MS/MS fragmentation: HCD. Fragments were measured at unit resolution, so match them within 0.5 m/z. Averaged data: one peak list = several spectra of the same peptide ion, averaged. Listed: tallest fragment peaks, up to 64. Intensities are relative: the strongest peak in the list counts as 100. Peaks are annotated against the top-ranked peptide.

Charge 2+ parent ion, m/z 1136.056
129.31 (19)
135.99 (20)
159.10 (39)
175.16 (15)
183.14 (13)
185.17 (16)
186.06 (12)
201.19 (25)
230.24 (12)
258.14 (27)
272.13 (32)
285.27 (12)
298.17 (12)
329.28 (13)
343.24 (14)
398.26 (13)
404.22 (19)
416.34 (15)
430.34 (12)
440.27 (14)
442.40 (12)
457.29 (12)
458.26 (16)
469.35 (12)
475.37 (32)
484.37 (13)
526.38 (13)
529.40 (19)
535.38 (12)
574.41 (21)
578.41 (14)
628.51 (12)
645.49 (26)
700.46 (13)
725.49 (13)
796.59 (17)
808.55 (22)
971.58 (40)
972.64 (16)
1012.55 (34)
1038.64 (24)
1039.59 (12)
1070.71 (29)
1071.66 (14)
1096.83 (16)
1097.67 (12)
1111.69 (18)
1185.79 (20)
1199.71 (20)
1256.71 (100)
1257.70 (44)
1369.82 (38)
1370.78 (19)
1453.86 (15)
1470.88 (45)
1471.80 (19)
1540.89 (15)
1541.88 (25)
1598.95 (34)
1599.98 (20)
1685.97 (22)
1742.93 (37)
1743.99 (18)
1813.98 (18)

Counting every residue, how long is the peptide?
Residues: 23.

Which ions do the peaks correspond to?
175.16 y1 +R; 404.22 y4 +AAS; 475.37 y5 +A; 574.41 y6 +V; 645.49 y7 +A; 808.55 y8 +Y; 971.58 y9 +Y; 1070.71 y10 +V; 1199.71 y11 +E; 1256.71 y12 +G; 1369.82 y13 +L; 1470.88 y14 +T; 1541.88 y15 +A; 1598.95 y16 +G; 1685.97 y17 +S; 1742.93 y18 +G; 1813.98 y19 +A; 201.19 b2 +AE; 272.13 b3 +A; 458.26 b4 +W; 529.40 b5 +A; 457.29 y5-H2O; 628.51 y7-NH3; 1453.86 y14-NH3; 183.14 b2-H2O; 440.27 b4-H2O; 430.34 a4; 159.10 immonium W; 972.64 y9 M+1; 1071.66 y10 M+1; 1257.70 y12 M+1; 1370.78 y13 M+1; 1471.80 y14 M+1; 1599.98 y16 M+1; 1743.99 y18 M+1

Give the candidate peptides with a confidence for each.
AEAWAGSGATLGEVYYAVAAASR, probability 99%